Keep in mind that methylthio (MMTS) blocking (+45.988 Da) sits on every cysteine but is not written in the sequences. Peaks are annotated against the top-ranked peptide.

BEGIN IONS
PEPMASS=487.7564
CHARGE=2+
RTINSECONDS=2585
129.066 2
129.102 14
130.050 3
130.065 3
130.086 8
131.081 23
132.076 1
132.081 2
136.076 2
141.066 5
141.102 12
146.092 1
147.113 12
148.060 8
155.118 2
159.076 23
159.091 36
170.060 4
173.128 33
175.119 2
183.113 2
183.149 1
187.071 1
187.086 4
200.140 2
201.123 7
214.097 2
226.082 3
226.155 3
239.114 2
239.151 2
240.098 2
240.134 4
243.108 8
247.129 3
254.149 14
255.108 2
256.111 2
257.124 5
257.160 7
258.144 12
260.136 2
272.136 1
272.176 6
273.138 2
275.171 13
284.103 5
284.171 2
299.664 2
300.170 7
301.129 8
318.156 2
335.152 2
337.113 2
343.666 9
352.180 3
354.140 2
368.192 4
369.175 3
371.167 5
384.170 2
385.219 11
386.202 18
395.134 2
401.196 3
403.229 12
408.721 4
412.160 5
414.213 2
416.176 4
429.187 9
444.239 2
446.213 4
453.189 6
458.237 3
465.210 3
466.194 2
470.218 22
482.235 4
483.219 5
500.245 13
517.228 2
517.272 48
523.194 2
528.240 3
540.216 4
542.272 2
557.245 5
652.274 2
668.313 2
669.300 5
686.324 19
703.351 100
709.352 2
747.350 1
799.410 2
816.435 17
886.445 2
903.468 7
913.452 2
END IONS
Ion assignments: y1 at 147.11; y2 at 275.17; y3 at 403.23; y4 at 517.27; y5 at 703.35; y5^2 at 352.18; y6 at 816.44; y6^2 at 408.72; y7 at 903.47; b2 at 159.08; b4 at 458.24; y1-H2O at 129.10; y1-NH3 at 130.09; y2-H2O at 257.16; y2-NH3 at 258.14; y3-H2O at 385.22; y3-NH3 at 386.20; y4-NH3 at 500.25; y5-NH3 at 686.32; y5-NH3^2 at 343.67; y6-NH3 at 799.41; y7-NH3 at 886.45; b2-H2O at 141.07; b3-H2O at 254.15; a2 at 131.08; int. SI-CO at 173.13; int. SI-H2O at 183.11; int. SI at 201.12; int. NQ at 243.11; int. QQ at 257.12; int. IW-CO at 272.18; int. IW at 300.17; int. WN at 301.13; int. NQQ at 371.17; int. IWN at 414.21; int. WNQ at 429.19; int. IWNQ at 542.27; int. WNQQ at 557.25; immonium W at 159.09
Interpretation: ASIWNQQK (99%)
PTMs: none
Elemental formula: C43H67N13O13
Mass error: +0.1 ppm
Explained intensity: 74%
Order not shown by the fragments: none

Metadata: The origin of the sample is Marchantia polymorpha. Enzyme used for proteolysis: trypsin. Precursors were fragmented using HCD; instrument: Orbitrap Exploris 480.